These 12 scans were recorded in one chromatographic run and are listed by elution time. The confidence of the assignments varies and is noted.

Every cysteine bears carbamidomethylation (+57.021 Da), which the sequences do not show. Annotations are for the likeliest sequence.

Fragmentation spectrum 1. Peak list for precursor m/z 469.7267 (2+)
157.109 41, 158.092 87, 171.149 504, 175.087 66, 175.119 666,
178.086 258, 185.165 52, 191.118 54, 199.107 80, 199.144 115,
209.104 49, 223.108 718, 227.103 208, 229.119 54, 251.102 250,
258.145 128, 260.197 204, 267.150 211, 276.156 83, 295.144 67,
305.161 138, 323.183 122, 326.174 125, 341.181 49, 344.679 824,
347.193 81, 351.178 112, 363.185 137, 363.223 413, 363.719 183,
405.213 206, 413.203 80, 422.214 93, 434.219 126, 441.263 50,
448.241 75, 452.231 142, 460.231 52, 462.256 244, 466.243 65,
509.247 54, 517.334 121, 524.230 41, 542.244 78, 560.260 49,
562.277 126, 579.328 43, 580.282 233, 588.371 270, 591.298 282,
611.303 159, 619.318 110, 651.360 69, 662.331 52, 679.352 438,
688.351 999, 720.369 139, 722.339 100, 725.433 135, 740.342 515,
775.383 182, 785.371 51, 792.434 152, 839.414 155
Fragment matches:
| m/z | ion |
|---|---|
| 276.16 | y2 |
| 363.19 | y3 |
| 462.26 | y4 |
| 591.30 | y5 |
| 688.35 | y6 |
| 344.68 | y6^2 |
| 775.38 | y7 |
| 251.10 | b2 |
| 258.15 | y2-18 |
| 223.11 | a2 |
| 413.20 | int(SPEV) |
| 542.24 | int(PEVSE) |
Putative IDs: {"YSPEVSEK": "99%"}
Explained intensity: 34% | Organism: Aquifex aeolicus | Order taken from the database: E7-K8
Probable second peptide in the scan: GGVHASAVLK, charge 2, m/z 469.77; its peaks: y2 260.20, b4 351.18, b5 422.21, b6 509.25, y5 517.33, b7 580.28, y6 588.37, b8 679.35, y7 725.43, b9 792.43

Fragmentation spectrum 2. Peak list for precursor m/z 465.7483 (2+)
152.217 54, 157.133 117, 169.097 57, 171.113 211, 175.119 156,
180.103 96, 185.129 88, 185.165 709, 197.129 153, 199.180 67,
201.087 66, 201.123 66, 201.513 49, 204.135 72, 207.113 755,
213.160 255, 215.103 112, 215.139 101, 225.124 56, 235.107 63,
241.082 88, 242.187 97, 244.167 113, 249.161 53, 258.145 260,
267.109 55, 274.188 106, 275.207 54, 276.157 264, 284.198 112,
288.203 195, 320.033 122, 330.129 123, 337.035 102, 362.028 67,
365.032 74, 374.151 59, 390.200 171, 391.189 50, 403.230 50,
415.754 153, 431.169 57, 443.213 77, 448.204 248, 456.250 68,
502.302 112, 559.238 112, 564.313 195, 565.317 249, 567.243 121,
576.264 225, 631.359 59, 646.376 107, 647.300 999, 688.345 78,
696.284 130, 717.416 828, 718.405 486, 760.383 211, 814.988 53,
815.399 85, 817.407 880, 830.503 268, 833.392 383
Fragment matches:
| m/z | ion |
|---|---|
| 175.12 | y1 |
| 647.30 | y5 |
| 760.38 | y6 |
| 171.11 | b2 |
| 284.20 | b3 |
Putative IDs: {"GIIIDEDR": "80%"}

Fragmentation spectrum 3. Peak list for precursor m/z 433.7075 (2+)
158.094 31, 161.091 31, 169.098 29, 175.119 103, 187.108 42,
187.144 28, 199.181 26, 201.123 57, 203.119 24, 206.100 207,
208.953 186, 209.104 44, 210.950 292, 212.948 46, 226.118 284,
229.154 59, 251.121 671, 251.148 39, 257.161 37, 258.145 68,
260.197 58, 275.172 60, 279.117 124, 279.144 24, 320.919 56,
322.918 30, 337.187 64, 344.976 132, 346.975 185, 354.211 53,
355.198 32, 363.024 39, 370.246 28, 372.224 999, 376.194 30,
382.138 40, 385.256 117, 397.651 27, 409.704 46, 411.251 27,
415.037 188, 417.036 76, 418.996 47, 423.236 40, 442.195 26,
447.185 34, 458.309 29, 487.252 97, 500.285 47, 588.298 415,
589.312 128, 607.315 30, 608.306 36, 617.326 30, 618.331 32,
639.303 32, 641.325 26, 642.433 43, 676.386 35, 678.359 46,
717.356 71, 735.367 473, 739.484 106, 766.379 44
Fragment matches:
| m/z | ion |
|---|---|
| 275.17 | y2 |
| 372.22 | y3 |
| 487.25 | y4 |
| 588.30 | y5 |
| 735.37 | y6 |
| 279.12 | b2 |
| 257.16 | y2-18 |
| 258.15 | y2-17 |
| 354.21 | y3-18 |
| 355.20 | y3-17 |
| 717.36 | y6-18 |
| 251.12 | a2 |
| 226.12 | int(PQ) |
| 442.20 | int(TDPQ) |
Putative IDs: {"MFTDPQK": "99%"}
Explained intensity: 52% | Organism: Aquifex aeolicus | Order taken from the database: Q6-K7

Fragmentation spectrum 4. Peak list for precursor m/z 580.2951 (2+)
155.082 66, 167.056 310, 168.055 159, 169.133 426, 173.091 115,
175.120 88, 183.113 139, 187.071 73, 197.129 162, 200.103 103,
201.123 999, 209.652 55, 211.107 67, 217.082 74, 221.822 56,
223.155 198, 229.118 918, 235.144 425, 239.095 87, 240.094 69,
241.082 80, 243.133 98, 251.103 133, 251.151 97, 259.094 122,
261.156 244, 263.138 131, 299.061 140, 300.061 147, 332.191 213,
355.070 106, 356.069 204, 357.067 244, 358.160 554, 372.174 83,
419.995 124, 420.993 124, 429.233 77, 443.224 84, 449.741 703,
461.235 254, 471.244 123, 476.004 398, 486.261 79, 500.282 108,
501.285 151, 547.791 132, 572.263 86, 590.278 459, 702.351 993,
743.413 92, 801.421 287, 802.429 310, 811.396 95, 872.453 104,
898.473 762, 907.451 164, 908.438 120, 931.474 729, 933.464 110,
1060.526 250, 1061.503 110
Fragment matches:
| m/z | ion |
|---|---|
| 261.16 | y2 |
| 332.19 | y3 |
| 461.24 | y4 |
| 590.28 | y5 |
| 802.43 | y7 |
| 931.47 | y8 |
| 229.12 | b2 |
| 358.16 | b3 |
| 443.22 | y4-18 |
| 572.26 | y5-18 |
| 211.11 | b2-18 |
| 201.12 | a2 |
| 372.17 | int(IEE) |
| 471.24 | int(EEVI) |
Putative IDs: {"VEEVIEEANK": "99%"}
Explained intensity: 36% | Organism: Aquifex aeolicus | Order taken from the database: V1-E2, V4-I5, N9-K10

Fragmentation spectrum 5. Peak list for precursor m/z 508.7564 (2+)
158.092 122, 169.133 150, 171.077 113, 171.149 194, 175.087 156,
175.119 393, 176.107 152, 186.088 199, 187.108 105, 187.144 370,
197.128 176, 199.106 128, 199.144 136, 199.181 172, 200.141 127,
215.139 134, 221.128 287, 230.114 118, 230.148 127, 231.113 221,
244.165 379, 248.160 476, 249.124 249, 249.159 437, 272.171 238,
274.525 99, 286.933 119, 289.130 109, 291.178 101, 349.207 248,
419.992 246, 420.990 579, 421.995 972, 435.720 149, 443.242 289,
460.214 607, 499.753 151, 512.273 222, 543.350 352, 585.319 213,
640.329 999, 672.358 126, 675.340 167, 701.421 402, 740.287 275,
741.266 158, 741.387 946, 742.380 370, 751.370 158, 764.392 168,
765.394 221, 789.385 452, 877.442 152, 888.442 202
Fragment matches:
| m/z | ion |
|---|---|
| 248.16 | y2 |
| 349.21 | y3 |
| 512.27 | y4 |
| 640.33 | y6 |
| 741.39 | y7 |
| 888.44 | y8 |
| 230.15 | y2-18 |
| 435.72 | y8-18^2 |
| 499.75 | precursor-18^2 |
| 230.11 | int(TGA) |
Putative IDs: {"GAFTGAYTTK": "99%"}
Explained intensity: 25% | Organism: Aquifex aeolicus | Order taken from the database: G1-A2, G5-A6, T9-K10

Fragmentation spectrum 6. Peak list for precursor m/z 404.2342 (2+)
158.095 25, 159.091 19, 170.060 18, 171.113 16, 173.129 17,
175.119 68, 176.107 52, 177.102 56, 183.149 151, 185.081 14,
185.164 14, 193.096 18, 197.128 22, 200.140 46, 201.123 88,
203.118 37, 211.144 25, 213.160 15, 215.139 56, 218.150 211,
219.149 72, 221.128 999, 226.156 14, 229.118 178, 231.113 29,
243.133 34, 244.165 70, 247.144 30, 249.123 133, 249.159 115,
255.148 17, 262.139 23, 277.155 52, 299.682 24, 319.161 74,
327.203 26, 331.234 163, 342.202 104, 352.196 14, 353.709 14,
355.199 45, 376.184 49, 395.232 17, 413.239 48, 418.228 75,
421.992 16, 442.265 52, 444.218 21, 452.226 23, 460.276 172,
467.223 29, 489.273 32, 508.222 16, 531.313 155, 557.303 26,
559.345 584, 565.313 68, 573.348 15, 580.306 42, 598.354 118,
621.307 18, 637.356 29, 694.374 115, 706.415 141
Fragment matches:
| m/z | ion |
|---|---|
| 218.15 | y2 |
| 331.23 | y3 |
| 460.28 | y4 |
| 559.35 | y5 |
| 706.42 | y6 |
| 353.71 | y6^2 |
| 249.12 | b2 |
| 200.14 | y2-18 |
| 201.12 | y2-17 |
| 442.27 | y4-18 |
| 231.11 | b2-18 |
| 221.13 | a2 |
| 395.23 | precursor-18^2 |
| 215.14 | int(EI-28) |
| 219.15 | int(FV-28) |
| 229.12 | int(VE) |
| 243.13 | int(EI) |
| 247.14 | int(FV) |
| 342.20 | int(VEI) |
| 376.18 | int(FVE) |
| 413.24 | int(VEIA) |
| 489.27 | int(FVEI) |
Putative IDs: {"TFVEIAK": "99%"}
Explained intensity: 64% | Organism: Aquifex aeolicus | Order taken from the database: A6-K7

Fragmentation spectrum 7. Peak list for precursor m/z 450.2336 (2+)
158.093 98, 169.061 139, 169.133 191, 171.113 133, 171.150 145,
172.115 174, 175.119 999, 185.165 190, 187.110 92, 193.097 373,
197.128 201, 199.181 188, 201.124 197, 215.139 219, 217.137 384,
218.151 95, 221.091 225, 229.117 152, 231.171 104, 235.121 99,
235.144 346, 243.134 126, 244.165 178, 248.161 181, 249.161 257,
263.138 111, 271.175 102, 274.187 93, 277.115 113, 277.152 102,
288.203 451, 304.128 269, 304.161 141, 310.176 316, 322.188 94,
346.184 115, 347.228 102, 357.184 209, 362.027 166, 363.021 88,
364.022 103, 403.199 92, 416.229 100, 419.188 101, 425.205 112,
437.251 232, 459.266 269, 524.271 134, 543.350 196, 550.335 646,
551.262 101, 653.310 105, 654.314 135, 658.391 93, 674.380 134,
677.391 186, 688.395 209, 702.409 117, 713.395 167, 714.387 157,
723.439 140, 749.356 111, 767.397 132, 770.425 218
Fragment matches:
| m/z | ion |
|---|---|
| 175.12 | y1 |
| 288.20 | y2 |
| 550.34 | y4 |
| 713.40 | y5 |
| 770.43 | y6 |
| 158.09 | y1-17 |
| 271.18 | y2-17 |
| 169.06 | b2-18 |
Putative IDs: {"EGYVYLR": "99%"}
Explained intensity: 24% | Organism: Aquifex aeolicus | Order taken from the database: V4-Y5

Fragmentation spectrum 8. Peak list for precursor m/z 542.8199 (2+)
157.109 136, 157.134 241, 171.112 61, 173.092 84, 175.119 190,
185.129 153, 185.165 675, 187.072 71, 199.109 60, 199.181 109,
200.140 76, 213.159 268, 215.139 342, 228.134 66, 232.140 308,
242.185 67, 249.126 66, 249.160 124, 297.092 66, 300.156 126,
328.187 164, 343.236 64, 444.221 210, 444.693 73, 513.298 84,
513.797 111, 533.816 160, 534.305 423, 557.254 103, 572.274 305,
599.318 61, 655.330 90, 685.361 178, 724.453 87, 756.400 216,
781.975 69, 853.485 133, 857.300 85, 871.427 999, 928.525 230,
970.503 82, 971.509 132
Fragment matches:
| m/z | ion |
|---|---|
| 175.12 | y1 |
| 232.14 | y2 |
| 928.53 | y8 |
| 724.45 | b6 |
| 157.11 | y1-18 |
| 533.82 | precursor-18^2 |
| 534.31 | precursor-17^2 |
| 300.16 | int(IEG) |
Putative IDs: {"RPMLLIEGR": "99%"}
Explained intensity: 23% | Organism: Aquifex aeolicus | Order taken from the database: P2-I6

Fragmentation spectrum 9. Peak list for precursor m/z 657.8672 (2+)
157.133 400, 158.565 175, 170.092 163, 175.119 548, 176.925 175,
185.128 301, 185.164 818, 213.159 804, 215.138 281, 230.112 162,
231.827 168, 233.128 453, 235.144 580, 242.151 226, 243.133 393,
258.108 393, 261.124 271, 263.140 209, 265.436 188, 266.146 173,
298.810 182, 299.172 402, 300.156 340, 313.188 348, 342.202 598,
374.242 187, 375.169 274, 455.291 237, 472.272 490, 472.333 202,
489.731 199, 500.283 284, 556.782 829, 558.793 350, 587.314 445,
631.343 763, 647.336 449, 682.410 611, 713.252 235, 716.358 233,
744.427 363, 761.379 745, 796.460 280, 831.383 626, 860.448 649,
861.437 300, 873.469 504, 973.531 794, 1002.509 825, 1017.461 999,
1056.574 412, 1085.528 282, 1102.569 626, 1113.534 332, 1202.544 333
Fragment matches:
| m/z | ion |
|---|---|
| 647.34 | y6 |
| 761.38 | y7 |
| 860.45 | y8 |
| 973.53 | y9 |
| 1102.57 | y10 |
| 213.16 | b2 |
| 342.20 | b3 |
| 455.29 | b4 |
| 185.16 | a2 |
Putative IDs: {"VLELVNGENTVK": "90%"}
Explained intensity: 25% | Organism: Aquifex aeolicus | Order taken from the database: V1-L2, G7-K12
Probable second peptide in the scan: AIQEELGEAGGIK, charge 2, m/z 657.85; its peaks: b2 185.13, b3 313.19, y4 374.24, y7 631.34, y8 744.43, y9 873.47, y10 1002.51

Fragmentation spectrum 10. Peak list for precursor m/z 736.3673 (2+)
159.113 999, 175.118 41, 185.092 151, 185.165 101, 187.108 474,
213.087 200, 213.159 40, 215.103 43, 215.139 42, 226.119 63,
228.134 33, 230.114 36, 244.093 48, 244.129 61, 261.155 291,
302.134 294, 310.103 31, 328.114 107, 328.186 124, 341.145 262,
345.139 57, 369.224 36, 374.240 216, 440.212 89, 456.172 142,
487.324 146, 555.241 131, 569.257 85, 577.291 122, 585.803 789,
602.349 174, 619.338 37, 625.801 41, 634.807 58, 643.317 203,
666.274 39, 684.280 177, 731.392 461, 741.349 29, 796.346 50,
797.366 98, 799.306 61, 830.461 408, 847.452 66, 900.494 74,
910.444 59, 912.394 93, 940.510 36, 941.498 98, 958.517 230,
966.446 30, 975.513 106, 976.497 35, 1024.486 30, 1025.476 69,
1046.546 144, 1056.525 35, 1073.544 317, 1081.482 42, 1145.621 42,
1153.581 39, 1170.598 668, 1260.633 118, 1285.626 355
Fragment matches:
| m/z | ion |
|---|---|
| 261.16 | y2 |
| 374.24 | y3 |
| 487.32 | y4 |
| 602.35 | y5 |
| 731.39 | y6 |
| 830.46 | y7 |
| 958.52 | y8 |
| 1073.54 | y9 |
| 1170.60 | y10 |
| 585.80 | y10^2 |
| 1285.63 | y11 |
| 643.32 | y11^2 |
| 187.11 | b2 |
| 302.13 | b3 |
| 244.13 | y2-17 |
| 940.51 | y8-18 |
| 941.50 | y8-17 |
| 1056.53 | y9-17 |
| 1153.58 | y10-17 |
| 577.29 | y10-17^2 |
| 634.81 | y11-17^2 |
| 159.11 | a2 |
| 185.09 | int(DP-28) |
| 213.09 | int(DP) |
| 215.10 | int(VD) |
| 228.13 | int(QV) |
| 244.09 | int(DQ) |
| 328.11 | int(DPD) |
| 341.15 | int(PDQ) |
| 440.21 | int(PDQV) |
| 456.17 | int(DPDQ) |
| 569.26 | int(PDQVE) |
| 684.28 | int(PDQVED) |
Putative IDs: {"SVDPDQVEDILNK": "99%"}
Explained intensity: 80% | Organism: Aquifex aeolicus | Order taken from the database: S1-V2, N12-K13
Probable second peptide in the scan: LVDVAQDITITER, charge 2, m/z 736.90; its peaks: y1 175.12, b2 213.16, b3 328.19, y5 619.34, y7 847.45, y8 975.51, y9 1046.55, y10 1145.62, y11 1260.63

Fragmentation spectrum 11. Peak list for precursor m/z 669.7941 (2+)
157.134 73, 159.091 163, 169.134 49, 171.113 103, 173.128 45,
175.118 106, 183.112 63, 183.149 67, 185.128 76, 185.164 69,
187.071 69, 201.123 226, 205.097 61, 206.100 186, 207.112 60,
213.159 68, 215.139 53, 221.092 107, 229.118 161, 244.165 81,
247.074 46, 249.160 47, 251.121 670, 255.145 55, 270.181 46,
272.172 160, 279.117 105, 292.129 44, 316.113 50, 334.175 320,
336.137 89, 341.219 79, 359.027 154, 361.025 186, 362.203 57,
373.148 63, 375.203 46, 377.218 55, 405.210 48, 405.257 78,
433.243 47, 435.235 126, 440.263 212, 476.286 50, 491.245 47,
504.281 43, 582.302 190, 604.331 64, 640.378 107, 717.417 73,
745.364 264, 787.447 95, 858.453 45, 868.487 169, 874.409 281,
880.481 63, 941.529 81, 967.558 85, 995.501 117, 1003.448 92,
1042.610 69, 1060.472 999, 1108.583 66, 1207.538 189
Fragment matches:
| m/z | ion |
|---|---|
| 175.12 | y1 |
| 272.17 | y2 |
| 435.24 | y3 |
| 582.30 | y4 |
| 745.36 | y5 |
| 874.41 | y6 |
| 1003.45 | y7 |
| 1060.47 | y8 |
| 1207.54 | y9 |
| 279.12 | b2 |
| 336.14 | b3 |
| 255.15 | y2-17 |
| 251.12 | a2 |
| 205.10 | int(FG) |
| 316.11 | int(GEE) |
Putative IDs: {"MFGEEYFYPR": "99%"}
Explained intensity: 44% | Organism: Aquifex aeolicus | Order taken from the database: none
Probable second peptide in the scan: GEWVDLSIPPAR, charge 2, m/z 670.35; its peaks: b2 187.07, b3 373.15, y4 440.26, y6 640.38, y8 868.49, y9 967.56

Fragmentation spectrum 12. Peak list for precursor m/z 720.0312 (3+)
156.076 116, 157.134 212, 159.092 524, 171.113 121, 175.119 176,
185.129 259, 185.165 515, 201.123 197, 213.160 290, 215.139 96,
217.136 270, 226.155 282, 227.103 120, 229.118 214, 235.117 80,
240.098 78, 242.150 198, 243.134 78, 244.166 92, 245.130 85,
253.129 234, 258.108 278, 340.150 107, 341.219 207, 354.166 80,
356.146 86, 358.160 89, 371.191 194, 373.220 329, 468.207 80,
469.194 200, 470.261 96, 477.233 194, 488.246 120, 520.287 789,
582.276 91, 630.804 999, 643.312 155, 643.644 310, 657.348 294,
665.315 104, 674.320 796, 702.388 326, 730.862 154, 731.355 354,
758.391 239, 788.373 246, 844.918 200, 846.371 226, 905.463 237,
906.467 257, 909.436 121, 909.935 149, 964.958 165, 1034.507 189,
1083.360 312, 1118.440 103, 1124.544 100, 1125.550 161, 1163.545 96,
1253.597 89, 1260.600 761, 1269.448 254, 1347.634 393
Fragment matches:
| m/z | ion |
|---|---|
| 175.12 | y1 |
| 520.29 | y4 |
| 657.35 | y5 |
| 758.39 | y6 |
| 905.46 | y7 |
| 1034.51 | y8 |
| 1163.55 | y9 |
| 582.28 | y9^2 |
| 1260.60 | y10 |
| 630.80 | y10^2 |
| 1347.63 | y11 |
| 674.32 | y11^2 |
| 730.86 | y12^2 |
| 788.37 | y13^2 |
| 844.92 | y14^2 |
| 909.44 | y15^2 |
| 213.16 | b2 |
| 341.22 | b3 |
| 470.26 | b4 |
| 371.19 | y6-17^2 |
| 665.32 | y11-18^2 |
| 964.96 | y16-17^2 |
| 185.17 | a2 |
| 201.12 | int(IS) |
| 215.14 | int(EL-28) |
| 227.10 | int(PE) |
| 229.12 | int(LD) |
| 235.12 | int(HP) |
| 240.10 | int(QE-18) |
| 242.15 | int(LQ) |
| 243.13 | int(EL) |
| 258.11 | int(QE) |
| 340.15 | int(ELD-18) |
| 356.15 | int(PEE) |
| 358.16 | int(ELD) |
| 906.47 | y7 iso1 |
| 909.94 | y15^2 iso1 |
Putative IDs: {"VLQELDISPEEFTHPTFR": "99%"}
Explained intensity: 63% | Organism: Aquifex aeolicus | Order taken from the database: V1-L2, P15-F17

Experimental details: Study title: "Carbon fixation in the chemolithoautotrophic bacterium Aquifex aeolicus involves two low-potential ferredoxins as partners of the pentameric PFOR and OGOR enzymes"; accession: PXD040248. Source organism: Aquifex aeolicus. Sample conditions: strain: VF5; material: cells; medium: SME mineral medium with thiosulfate under H2/CO2; time: late exponential phase; extract: total protein extract (5% SDS), S-Trap digestion. Proteins were digested with trypsin. Spectra from Q Exactive, fragmentation method HCD.